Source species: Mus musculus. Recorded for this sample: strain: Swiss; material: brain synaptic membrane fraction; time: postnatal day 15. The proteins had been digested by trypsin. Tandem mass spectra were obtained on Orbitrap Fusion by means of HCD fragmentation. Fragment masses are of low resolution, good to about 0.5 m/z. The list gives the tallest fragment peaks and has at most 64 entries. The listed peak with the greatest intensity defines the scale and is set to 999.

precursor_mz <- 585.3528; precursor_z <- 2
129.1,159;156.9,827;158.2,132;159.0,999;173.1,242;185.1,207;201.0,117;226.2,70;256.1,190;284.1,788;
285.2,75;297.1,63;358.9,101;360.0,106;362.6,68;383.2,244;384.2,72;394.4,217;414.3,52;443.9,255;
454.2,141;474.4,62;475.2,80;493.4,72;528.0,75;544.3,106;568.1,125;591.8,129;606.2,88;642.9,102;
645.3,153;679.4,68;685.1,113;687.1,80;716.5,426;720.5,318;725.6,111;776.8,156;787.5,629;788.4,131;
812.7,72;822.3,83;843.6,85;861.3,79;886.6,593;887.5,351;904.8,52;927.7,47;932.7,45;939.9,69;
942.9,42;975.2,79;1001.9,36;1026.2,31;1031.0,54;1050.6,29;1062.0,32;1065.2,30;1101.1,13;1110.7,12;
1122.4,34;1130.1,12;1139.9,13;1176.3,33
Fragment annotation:
mz,ion
544.3,y5
645.3,y6 +T
716.5,y7 +A
358.9,y7++
787.5,y8 +A
394.4,y8++
886.6,y9 +V
443.9,y9++
493.4,y10++ +V
185.1,b2 +[+42.0106]-AA
284.1,b3 +V
383.2,b4 +V
454.2,b5 +A
158.2,y1-NH3
679.4,b8-H2O
256.1,a3
384.2,b4 iso1
788.4,y8 iso1
887.5,y9 iso1
Plausible peptides:
#1 [+42.0106]-AAVVAATALKGR | firm
Formula: C51H92N16O15; Intensity explained: 48%; Cleavages seen: 6 of 11; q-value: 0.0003; Protein match: Probable thioesterase PNKD (Pnkd, Q69ZP3); Organism: Mus musculus; Order not fixed by the main ion series: A1-A2, A8-R12